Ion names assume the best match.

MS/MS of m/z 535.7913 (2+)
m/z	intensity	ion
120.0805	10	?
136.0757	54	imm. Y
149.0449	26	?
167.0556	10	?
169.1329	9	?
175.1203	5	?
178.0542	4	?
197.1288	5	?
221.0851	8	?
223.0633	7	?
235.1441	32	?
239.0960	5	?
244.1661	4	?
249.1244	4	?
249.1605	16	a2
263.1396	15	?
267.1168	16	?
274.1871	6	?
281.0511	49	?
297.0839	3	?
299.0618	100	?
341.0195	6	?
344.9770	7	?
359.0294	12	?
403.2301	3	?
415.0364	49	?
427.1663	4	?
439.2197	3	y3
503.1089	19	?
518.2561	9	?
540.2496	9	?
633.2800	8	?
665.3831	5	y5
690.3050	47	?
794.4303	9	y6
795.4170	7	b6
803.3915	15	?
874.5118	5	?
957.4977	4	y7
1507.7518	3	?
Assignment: LYELLYEK - likely
Measured neutral mass: 1069.568 Da

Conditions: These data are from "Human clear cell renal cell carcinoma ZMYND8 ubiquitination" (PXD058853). Sample species: Homo sapiens. The study asks how the ubiquitin ligase adaptor SPOP modifies ZMYND8 in clear cell renal cell carcinoma and drives mTOR inhibitor resistance. For this dataset, tagged ZMYND8 was co-expressed with ubiquitin and SPOP in 293T cells and immunopurified (anti-HA or anti-Flag) to map ubiquitination sites. The protease used was trypsin. Acquisition instrument: LTQ Orbitrap Elite. Processing: isotope clusters collapsed and converted to charge 1; other peaks left as measured.